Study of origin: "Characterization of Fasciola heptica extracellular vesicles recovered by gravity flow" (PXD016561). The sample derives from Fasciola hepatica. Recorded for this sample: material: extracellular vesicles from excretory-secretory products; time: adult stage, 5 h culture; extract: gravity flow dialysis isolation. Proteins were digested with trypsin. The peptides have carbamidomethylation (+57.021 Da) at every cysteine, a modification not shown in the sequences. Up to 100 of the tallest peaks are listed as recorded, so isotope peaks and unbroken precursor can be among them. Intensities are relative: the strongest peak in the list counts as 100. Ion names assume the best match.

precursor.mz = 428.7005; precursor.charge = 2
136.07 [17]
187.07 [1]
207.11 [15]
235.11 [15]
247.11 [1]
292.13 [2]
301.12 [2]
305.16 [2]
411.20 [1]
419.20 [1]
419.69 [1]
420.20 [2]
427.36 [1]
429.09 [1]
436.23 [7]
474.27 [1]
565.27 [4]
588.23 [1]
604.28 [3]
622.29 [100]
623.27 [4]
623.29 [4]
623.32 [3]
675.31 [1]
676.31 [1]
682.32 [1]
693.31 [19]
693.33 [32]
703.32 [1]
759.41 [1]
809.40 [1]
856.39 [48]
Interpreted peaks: 436.23 = y3, 565.27 = y4, 622.29 = y5, 693.33 = y6, 235.11 = b2, 292.13 = b3, 305.16 = y2-NH3, 419.20 = y3-NH3, 604.28 = y5-H2O, 675.31 = y6-H2O, 676.31 = y6-NH3, 207.11 = a2, 419.69 = p-H2O^2, 856.39 = p, 187.07 = int(GE), 301.12 = int(GEN), 136.07 = immonium Y
Candidate: YAGENFR
Reliability: firm
Close rivals: none close
Theoretical neutral mass: 855.3875 Da; Matched intensity: 86%; Cleavages seen: 4 of 6; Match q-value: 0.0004; Neutral mass: 855.386 Da; Stretches of unproven order: N5-R7